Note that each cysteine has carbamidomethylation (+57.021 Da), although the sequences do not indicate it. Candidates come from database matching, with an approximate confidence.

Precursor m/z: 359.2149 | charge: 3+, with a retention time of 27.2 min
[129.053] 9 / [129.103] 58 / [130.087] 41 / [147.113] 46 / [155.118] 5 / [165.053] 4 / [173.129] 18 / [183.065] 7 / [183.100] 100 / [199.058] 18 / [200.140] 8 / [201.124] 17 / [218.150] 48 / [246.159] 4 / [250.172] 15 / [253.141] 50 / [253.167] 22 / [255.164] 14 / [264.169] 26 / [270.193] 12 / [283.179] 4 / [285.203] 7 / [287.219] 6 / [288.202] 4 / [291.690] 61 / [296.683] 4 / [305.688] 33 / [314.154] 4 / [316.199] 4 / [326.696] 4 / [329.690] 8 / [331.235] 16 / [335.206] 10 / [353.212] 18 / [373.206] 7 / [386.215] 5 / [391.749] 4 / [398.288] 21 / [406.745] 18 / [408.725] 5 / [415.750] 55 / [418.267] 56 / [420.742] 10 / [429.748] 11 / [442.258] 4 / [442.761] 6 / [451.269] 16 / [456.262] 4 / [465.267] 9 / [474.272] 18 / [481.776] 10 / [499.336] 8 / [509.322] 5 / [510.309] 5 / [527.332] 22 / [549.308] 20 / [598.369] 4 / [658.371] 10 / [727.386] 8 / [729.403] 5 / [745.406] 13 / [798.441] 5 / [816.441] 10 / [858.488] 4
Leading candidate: LRKEMSLAK (prob. 99%)
Modifications: none
Calculated monoisotopic mass: 1074.6219 Da
Precursor mass error: +0.9 ppm
Bonds covered: 8 of 8
Residues whose order the peaks leave open: none
Matched peaks: 129.10: y1-H2O, 130.09: y1-NH3, 147.11: y1, 200.14: y2-H2O, 201.12: y2-NH3, 218.15: y2, 253.17: b2-NH3, 255.16: b4-H2O^2+, 264.17: b4^2+, 270.19: b2, 285.20: internal RK, 329.69: b5^2+, 331.24: y3, 353.21: precursor-H2O^3+, 373.21: b6^2+, 398.29: b3, 418.27: y4, 420.74: b7-H2O^2+, 429.75: b7^2+, 456.26: b8-H2O^2+, 465.27: b8^2+, 481.78: y8^2+, 499.34: a4, 509.32: b4-H2O, 510.31: b4-NH3, 527.33: b4, 549.31: y5, 658.37: b5, 727.39: b6-H2O, 745.41: b6, 858.49: b7

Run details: The sample was taken from Homo sapiens. Cleavage enzyme: trypsin. Fragmented by HCD.